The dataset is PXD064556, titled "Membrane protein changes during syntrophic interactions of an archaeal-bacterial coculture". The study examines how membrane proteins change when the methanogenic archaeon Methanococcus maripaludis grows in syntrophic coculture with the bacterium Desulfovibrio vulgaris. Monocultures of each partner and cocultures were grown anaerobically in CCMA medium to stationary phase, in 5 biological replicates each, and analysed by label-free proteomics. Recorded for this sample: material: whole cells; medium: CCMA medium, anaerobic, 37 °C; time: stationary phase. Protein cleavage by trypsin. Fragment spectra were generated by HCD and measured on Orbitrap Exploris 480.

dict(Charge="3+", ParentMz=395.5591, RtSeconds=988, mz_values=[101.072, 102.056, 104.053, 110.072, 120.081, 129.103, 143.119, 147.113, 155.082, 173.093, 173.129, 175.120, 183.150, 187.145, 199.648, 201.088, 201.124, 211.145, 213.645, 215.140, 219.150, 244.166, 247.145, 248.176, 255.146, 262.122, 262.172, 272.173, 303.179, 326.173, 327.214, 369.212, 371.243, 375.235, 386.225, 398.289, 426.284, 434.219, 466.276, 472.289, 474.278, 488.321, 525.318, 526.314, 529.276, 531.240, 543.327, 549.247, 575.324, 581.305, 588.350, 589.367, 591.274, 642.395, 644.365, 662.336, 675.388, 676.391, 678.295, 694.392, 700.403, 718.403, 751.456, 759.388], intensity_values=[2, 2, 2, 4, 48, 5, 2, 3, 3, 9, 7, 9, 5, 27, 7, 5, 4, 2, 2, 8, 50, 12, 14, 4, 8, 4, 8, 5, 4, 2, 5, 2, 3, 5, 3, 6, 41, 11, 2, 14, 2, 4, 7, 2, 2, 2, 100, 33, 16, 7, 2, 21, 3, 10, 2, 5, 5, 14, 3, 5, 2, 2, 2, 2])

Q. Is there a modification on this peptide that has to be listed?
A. No modifications to list.

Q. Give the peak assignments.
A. y1 = 175.120 | y2 = 303.179 | y3 = 434.219 | y4 = 549.247 | y5 = 662.336 | y6 = 759.388 | b3 = 327.214 | b4 = 426.284 | b4(2+) = 213.645 | b5(2+) = 262.172 | b7 = 751.456 | y4-18 = 531.240 | a4 = 398.289 | int PID = 326.173 | imm. Q = 101.072 | imm. M = 104.053

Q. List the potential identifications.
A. ARVVPIDMQR
How sure: secure

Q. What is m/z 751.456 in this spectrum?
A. That's b7 at m/z 751.456, in other words the first 7 residues (ARVVPID), charge 1+.

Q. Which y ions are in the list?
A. y1, y2, y3, y4, y5 and y6.

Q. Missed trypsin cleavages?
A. 1; cleavage was missed after R2.

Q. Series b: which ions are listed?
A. b3, b4, b5 and b7.